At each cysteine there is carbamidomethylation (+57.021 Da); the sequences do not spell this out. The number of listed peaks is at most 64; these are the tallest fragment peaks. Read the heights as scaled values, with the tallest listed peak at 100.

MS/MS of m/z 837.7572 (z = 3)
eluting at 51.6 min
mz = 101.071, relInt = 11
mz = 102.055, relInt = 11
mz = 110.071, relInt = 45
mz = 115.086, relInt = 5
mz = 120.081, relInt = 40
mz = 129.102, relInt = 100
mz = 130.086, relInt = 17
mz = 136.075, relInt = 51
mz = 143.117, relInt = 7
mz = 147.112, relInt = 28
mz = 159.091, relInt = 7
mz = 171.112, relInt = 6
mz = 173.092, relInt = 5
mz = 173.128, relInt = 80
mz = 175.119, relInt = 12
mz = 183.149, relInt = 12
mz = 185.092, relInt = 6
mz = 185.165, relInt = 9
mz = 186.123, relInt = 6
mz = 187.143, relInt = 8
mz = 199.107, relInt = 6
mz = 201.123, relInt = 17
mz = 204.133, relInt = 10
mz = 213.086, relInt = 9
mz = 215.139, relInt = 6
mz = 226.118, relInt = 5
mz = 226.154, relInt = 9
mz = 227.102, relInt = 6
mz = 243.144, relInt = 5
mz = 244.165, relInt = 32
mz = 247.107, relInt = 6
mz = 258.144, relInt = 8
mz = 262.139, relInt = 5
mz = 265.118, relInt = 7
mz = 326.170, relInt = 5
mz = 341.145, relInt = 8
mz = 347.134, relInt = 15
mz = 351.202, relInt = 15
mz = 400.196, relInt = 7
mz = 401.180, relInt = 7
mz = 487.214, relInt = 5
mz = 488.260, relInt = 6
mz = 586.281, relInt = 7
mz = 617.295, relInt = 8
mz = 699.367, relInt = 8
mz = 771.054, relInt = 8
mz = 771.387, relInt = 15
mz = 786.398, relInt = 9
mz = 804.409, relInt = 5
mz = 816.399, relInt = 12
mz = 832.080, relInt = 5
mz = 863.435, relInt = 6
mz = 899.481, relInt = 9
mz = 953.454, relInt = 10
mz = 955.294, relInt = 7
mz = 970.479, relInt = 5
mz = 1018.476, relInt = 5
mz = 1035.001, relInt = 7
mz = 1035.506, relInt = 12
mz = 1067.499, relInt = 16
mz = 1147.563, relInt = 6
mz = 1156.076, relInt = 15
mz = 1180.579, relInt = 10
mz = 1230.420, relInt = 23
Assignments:
147.112,y_1 +K
204.133,y_2 +G
351.202,y_3 +F
488.260,y_4 +H
617.295,y_5 +E
816.399,y_7 +AQ
953.454,y_8 +H
1067.499,y_9 +N
1180.579,y_10 +L
863.435,y_14^2
970.479,y_16^2 +DV
1035.001,y_17^2 +E
1156.076,y_20^2 +GGK
771.054,y_20^3
201.123,b_2 +TV
258.144,b_3 +G
786.398,b_8
899.481,b_9 +I
129.102,y_1-H2O
130.086,y_1-NH3
186.123,y_2-H2O
1147.563,y_20-NH3^2
771.387,b_14-NH3^2
173.128,a_2
832.080,precursor-NH3^3
243.144,internal GGK
101.071,imm Q
102.055,imm E
110.071,imm H
120.081,imm F
159.091,imm W
1035.506,y_17^2+i
First choice: TVGGKEDVIW[Trp->Kynurenin]ELLNHAQEHFGK, probability 0.85; other, probability 0.15
PTMs: oxidation to kynurenine on W10 | Elemental formula: C112H171N31O35 | Explained intensity: 64% | Protein match: Serotransferrin (TF, Q29443) | Position in protein: 278-299 | Precursor neutral mass: 2510.250 Da

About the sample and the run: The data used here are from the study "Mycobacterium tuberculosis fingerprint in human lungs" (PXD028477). The study's record names Homo sapiens and Mycobacterium tuberculosis H37Rv. Experimental condition: material: exhaled breath condensate; extract: total protein, trypsin digest. Digestion enzyme: trypsin. Spectra were acquired on Q Exactive HF-X.